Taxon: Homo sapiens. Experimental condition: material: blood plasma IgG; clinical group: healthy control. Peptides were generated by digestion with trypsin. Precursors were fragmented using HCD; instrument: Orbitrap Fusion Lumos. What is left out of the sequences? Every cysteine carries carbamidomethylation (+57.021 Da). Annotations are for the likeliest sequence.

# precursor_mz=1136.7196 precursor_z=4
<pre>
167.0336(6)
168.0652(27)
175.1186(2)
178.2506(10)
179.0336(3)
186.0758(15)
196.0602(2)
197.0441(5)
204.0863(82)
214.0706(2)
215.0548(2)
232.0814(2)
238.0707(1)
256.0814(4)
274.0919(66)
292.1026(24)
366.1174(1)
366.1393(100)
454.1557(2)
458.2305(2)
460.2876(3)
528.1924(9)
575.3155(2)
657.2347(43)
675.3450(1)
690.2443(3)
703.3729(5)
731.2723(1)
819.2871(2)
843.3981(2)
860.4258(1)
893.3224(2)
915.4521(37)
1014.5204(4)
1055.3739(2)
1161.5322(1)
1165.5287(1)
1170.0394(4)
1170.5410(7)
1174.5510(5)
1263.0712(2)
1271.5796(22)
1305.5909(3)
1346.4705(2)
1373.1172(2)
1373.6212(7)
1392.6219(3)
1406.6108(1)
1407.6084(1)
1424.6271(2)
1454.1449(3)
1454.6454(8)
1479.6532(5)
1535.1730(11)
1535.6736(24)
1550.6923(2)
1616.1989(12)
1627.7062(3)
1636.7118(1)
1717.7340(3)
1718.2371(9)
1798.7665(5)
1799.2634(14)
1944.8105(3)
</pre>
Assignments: y1 = 175.1186, y4 = 460.2876, y5 = 575.3155, y6 = 703.3729, y8 = 915.4521, y8 2+ = 458.2305, y9 = 1014.5204, y10 = 1174.5510, y11 = 1305.5909, y12 = 1392.6219, y13 = 1479.6532, y14 = 1550.6923, b6 = 675.3450, b8 = 860.4258, b11 = 1165.5287, b13 = 1424.6271, b15 = 1636.7118, b8-NH3 = 843.3981, b13-H2O = 1406.6108, b13-NH3 = 1407.6084, oxonium HexNAc-2H2O = 168.0652, oxonium HexNAc-H2O = 186.0758, oxonium HexNAc = 204.0863, oxonium NeuAc-H2O = 274.0919, oxonium NeuAc = 292.1026, oxonium HexHexNAc = 366.1393, oxonium Hex2HexNAc = 528.1924, oxonium HexHexNAcNeuAc = 657.2347, Y0 2+ = 1170.0394, Y1 2+ = 1271.5796, Y2 2+ = 1373.1172, Y3 2+ = 1454.1449, Y4 2+ = 1535.1730, Y5 2+ = 1616.1989, Y0 2+ 13C = 1170.5410, Y2 2+ 13C = 1373.6212, Y3 2+ 13C = 1454.6454, Y4 2+ 13C = 1535.6736
What it could be:
1. GLTFQQN(+2204.77)ASSMCVPDQDTAIR: 90%
Intensity explained: 86%; Cleavages seen: 12 of 20; Precursor neutral mass: 4542.849 Da; Stretches of unproven order: G1-Q6, P14-D15, T18-I20